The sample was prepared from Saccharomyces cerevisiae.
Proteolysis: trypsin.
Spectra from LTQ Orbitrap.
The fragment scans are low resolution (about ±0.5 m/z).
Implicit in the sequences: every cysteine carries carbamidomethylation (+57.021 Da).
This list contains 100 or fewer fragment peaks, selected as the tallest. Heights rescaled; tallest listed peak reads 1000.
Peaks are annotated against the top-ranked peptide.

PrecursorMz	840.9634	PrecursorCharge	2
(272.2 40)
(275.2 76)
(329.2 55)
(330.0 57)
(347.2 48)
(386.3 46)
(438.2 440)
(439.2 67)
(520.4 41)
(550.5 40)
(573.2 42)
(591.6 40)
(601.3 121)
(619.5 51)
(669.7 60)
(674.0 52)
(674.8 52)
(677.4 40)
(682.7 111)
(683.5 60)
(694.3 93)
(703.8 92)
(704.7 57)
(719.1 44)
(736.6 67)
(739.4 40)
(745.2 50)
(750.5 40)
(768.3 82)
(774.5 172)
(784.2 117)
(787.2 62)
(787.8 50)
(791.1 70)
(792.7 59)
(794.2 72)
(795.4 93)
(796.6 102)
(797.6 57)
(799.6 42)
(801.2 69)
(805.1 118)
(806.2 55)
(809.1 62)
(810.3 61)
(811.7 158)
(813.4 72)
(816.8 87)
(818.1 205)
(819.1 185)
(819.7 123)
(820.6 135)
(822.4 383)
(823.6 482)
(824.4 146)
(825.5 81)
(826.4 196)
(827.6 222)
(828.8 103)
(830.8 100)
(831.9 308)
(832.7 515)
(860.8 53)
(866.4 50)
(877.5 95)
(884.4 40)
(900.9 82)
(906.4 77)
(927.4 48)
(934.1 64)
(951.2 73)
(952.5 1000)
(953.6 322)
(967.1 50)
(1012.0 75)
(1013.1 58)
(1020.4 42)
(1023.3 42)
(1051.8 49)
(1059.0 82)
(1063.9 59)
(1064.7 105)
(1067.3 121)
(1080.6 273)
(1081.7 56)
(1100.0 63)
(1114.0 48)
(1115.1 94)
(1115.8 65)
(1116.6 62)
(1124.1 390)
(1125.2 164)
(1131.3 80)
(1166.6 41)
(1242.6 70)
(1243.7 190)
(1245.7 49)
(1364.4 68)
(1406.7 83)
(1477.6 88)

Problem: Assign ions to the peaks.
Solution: 550.5 = y5 | 1080.6 = y10 | 1243.7 = y11 | 1406.7 = y12 | 703.8 = y12++ | 784.2 = y13++ | 275.2 = b2 | 438.2 = b3 | 601.3 = b4 | 1245.7 = b10 | 573.2 = a4 | 831.9 = p-H2O++ | 439.2 = b3 isotope | 1081.7 = y10 isotope

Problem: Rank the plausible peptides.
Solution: NCYYK[+6.0201]PSVLNLIGK[+6.0201]
Assignment confidence: confident

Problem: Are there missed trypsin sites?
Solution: Zero.